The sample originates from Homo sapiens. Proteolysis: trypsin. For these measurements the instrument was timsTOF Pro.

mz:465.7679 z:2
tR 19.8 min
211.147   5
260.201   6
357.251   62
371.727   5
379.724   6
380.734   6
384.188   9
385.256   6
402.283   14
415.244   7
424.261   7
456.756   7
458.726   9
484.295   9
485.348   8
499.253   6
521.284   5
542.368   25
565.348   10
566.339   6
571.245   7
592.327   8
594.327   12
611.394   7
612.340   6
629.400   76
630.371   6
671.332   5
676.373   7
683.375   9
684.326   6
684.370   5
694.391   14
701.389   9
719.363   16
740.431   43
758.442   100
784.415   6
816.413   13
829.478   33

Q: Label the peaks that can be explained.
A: 260.201 y2 +LK, 357.251 y3 +P, 485.348 y4 +K, 542.368 y5 +G, 629.400 y6 +S, 758.442 y7 +E, 379.724 y7^2+, 829.478 y8 +A, 415.244 y8^2+, 671.332 b7, 784.415 b8 +L, 611.394 y6-H2O, 740.431 y7-H2O, 456.756 precursor-H2O^2+

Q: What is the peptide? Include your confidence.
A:
#1 TAESGKPLK [99%]

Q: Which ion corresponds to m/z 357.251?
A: The peak at m/z 357.251 is the ion y3, which here means the last 3 residues (PLK), charge 1+.

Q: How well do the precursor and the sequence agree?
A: The computed m/z is 465.7664; the error is therefore +3.3 ppm.

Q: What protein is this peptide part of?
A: Succinate-semialdehyde dehydrogenase, mitochondrial (ALDH5A1, P51649), residues 143 to 151.